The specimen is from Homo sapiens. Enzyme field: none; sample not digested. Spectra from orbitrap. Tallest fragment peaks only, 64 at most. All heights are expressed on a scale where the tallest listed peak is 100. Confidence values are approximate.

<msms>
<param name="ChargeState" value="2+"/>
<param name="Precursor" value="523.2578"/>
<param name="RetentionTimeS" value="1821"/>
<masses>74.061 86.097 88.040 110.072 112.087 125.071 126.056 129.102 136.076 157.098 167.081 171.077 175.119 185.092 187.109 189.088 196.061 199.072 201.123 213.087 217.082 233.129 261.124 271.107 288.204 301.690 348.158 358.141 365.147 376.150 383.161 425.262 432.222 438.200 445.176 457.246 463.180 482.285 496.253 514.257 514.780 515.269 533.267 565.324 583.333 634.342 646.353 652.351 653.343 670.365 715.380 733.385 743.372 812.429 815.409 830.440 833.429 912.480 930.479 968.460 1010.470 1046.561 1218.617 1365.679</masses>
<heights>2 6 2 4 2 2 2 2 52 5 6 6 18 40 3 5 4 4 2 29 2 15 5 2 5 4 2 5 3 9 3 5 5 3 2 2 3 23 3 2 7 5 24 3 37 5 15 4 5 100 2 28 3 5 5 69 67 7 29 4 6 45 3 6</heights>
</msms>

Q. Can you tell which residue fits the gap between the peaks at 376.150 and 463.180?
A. The gap is 87.030, which matches serine (S), residue mass 87.032.

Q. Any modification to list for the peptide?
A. The answer is no.

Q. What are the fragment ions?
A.
y1 175.12
y2 288.20
y3 425.26
y4 482.29
y5 583.33
y6 670.37
y7 833.43
y8 930.48
b2 213.09
b3 376.15
b4 463.18
y5-H2O 565.32
y6-H2O 652.35
y6-NH3 653.34
b3-H2O 358.14
b4-H2O 445.18
a1 88.04
a2 185.09
a3 348.16
p-H2O²⁺ 514.26
internal-ST-H2O 171.08
internal-ST 189.09
internal-PY-CO 233.13
internal-PY 261.12
immonium T 74.06
immonium L/I 86.10
immonium H 110.07
immonium R-NH3 112.09
immonium Y 136.08

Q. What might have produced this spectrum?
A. DPYSTGHLR, confident, 99%

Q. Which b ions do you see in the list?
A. b2, b3 and b4.

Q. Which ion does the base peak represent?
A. Ion y6 is the peak at m/z 670.365: the last 6 residues (STGHLR), charge 1+.

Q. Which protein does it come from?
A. Bromodomain-containing protein 4 (BRD4, O60885), residues 1052 to 1060.

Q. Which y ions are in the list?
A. y1, y2, y3, y4, y5, y6, y7 and y8.